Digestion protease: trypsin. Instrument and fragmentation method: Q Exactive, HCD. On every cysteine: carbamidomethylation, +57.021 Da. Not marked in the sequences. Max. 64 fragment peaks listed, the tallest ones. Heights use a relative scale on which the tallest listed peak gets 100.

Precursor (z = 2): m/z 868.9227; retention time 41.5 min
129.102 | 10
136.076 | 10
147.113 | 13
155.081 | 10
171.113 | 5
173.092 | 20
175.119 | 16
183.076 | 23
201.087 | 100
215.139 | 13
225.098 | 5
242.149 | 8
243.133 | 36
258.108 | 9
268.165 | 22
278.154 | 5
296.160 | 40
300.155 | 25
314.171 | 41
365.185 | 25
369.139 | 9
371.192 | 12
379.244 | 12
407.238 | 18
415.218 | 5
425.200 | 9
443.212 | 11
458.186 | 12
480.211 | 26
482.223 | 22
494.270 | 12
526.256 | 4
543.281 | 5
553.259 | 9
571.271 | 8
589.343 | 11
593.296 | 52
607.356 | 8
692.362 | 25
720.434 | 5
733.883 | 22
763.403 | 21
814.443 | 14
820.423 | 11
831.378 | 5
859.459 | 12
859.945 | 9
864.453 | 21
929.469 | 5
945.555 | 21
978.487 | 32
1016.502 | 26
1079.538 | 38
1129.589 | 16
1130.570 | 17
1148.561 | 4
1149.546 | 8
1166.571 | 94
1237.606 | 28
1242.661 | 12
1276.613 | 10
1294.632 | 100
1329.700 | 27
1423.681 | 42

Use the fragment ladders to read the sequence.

The precursor has m/z 868.9227 and charge 2+, which gives a neutral mass of 1735.831 Da.

Starting from water plus a proton (19.018), the y series reads from the C-terminus:
y1 147.113: +128.095 = K
y2 278.154: +131.041 = M
y3 365.185: +87.031 = S
y4 480.211: +115.026 = D
y5 593.296: +113.085 = L/I
y6 692.362: +99.066 = V
y7 763.403: +71.041 = A
y8 864.453: +101.050 = T
y9 978.487: +114.034 = N
y10 1079.538: +101.051 = T
y11 1166.571: +87.033 = S
y12 1237.606: +71.035 = A
y13 1294.632: +57.026 = G
y14 1423.681: +129.049 = E
Subtracting the last y ion from MH+: 313.16 = an unassigned stretch

b ladder, starting at 1.007 for a proton, read from the N-terminus:
b2 201.087: +200.080 = maybe A + E; order not shown
b3 314.171: +113.084 = L/I
b4 443.212: +129.041 = E
b? 571.271: +128.059 = maybe Q, or A + G; order not shown

Combined: <200.080>LEGASTNTAVLDSMK. These steps give only the mass of each gap. L is written for L/I.

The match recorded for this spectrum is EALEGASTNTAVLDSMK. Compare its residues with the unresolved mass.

200.080 Da is EA, whose residues add up to 200.080.
The whole peptide comes to 1735.830 Da, against 1735.831 measured.

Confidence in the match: 99%
Peak identities:
129.102 → y1-H2O+
147.113 → y1+
173.092 → a2+
183.076 → b2-H2O+
201.087 → b2+
215.139 → internal-LE-CO
243.133 → internal-LE
258.108 → internal-EGA
278.154 → y2+
296.160 → b3-H2O+
300.155 → internal-LEG
314.171 → b3+
365.185 → y3+
371.192 → internal-ALEG
415.218 → a4+
425.200 → b4-H2O+
443.212 → b4+
480.211 → y4+
482.223 → b5-H2O+
553.259 → b6-H2O+
571.271 → b6+
593.296 → y5+
692.362 → y6+
763.403 → y7+
864.453 → y8+
978.487 → y9+
1079.538 → y10+
1148.561 → y11-H2O+
1149.546 → y11-NH3+
1166.571 → y11+
1237.606 → y12+
1276.613 → y13-H2O+
1294.632 → y13+
1423.681 → y14+
Another precursor seems to contribute: VAVHSLLSDSPVLQDR/2 at m/z 868.47, with b2+ 171.113, y1+ 175.119, b4+ 407.238, b5+ 494.270, b6+ 607.356, b7+ 720.434, y7+ 814.443, y8+ 929.469, y9+ 1016.502, y10+ 1129.589, y11+ 1242.661, y12+ 1329.700